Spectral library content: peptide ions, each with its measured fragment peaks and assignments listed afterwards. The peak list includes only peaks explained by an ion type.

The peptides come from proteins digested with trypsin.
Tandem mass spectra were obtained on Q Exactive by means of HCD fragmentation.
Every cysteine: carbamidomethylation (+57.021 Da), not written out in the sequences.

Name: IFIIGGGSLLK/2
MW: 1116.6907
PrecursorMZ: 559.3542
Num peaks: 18
84.081 4 Imm-K-NH3
86.097 100 Imm-L/I
120.081 48 Imm-F
129.102 6 y1-H2O
130.086 3 y1-NH3
147.113 6 y1
199.180 15 int II-CO
227.175 5 int II
233.164 56 a2
260.196 6 y2
261.159 54 b2
373.280 2 y3
374.243 6 b3
574.355 4 y6
631.376 28 y7
744.460 21 y8
857.544 15 y9
1004.614 3 y10
Confidence: very strong, 99%